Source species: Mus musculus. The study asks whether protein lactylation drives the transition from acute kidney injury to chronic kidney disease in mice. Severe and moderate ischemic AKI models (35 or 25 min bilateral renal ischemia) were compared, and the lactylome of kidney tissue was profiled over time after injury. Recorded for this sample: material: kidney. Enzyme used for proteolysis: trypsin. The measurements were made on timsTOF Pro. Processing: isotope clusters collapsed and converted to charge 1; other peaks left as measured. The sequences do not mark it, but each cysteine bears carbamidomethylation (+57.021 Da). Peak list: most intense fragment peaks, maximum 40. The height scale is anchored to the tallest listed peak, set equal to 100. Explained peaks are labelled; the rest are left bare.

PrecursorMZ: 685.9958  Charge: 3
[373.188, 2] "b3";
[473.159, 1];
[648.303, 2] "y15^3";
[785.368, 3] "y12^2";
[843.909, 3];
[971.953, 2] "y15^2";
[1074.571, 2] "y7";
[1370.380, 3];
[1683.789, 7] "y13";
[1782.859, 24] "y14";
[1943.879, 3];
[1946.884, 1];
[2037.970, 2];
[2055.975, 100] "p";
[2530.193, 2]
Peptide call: ICVNGDDAHPLWK[hydroxyisobutyryl]WMK, 0.35
Measured neutral mass: 2054.966 Da